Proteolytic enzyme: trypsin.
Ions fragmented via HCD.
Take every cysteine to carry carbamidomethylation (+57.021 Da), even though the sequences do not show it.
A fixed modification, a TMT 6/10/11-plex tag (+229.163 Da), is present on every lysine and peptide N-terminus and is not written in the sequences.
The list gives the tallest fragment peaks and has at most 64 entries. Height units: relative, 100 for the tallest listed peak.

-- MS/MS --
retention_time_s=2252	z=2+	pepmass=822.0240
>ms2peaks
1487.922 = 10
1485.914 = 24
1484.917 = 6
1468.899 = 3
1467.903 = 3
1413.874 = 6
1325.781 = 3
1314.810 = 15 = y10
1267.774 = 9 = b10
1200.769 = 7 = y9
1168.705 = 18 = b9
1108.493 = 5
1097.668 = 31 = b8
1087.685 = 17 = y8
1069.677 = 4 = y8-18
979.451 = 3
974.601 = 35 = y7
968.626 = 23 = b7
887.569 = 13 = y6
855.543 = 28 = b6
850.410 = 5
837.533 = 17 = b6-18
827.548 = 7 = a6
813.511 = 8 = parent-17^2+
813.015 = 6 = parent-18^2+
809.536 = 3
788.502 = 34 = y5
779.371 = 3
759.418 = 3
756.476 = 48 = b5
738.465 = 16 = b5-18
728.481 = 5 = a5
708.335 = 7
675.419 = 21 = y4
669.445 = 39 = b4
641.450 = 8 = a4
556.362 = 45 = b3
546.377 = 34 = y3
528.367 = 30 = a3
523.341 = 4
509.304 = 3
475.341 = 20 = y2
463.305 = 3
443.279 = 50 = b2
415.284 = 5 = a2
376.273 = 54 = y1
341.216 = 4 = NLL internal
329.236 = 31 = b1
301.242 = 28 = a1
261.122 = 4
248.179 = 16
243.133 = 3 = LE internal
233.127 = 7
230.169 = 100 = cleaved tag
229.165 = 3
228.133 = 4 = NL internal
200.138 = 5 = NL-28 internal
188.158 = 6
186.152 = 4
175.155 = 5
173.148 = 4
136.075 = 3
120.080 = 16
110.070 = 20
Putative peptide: VNLLSVLEAVK
How sure: confident, 99%
Formula: C70[13C]8H137N15[15N]2O20
Calculated mass: 1642.0435 Da
Error: -6.1 ppm
Matched intensity: 82%
Backbone bonds with an ion: 10 of 10
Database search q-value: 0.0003